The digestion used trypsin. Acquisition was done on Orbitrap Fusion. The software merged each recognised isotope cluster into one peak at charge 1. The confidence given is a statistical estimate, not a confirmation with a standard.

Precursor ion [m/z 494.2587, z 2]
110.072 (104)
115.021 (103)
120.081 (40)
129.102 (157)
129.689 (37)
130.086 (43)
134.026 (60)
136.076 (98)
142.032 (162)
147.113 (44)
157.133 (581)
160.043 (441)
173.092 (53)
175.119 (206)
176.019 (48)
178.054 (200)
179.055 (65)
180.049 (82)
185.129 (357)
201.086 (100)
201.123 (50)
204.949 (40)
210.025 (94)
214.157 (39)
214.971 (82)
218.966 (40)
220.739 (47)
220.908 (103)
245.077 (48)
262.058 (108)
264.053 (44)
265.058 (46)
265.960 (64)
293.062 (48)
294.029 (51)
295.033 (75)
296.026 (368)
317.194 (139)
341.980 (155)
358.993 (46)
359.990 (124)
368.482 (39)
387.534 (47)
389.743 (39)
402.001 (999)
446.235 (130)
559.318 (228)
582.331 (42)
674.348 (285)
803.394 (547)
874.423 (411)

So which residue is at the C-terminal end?
It is arginine (R).

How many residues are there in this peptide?
9 amino acid residues.

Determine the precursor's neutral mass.
Take the m/z, subtract 1.00728, multiply what remains by 2, and you get 986.503 Da.

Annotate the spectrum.
a2 (157.133); y7 (803.394); y8 (874.423); b2 (185.129); y6 (674.348); y5 (559.318); y1 (175.119); y3 (317.194); y4 (446.235)

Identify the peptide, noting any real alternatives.
LAEDLEAAR
Match confidence: 0.99

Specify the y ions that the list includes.
y1, y3, y4, y5, y6, y7 and y8.

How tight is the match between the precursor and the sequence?
-0.4 ppm, based on a calculated m/z of 494.2589.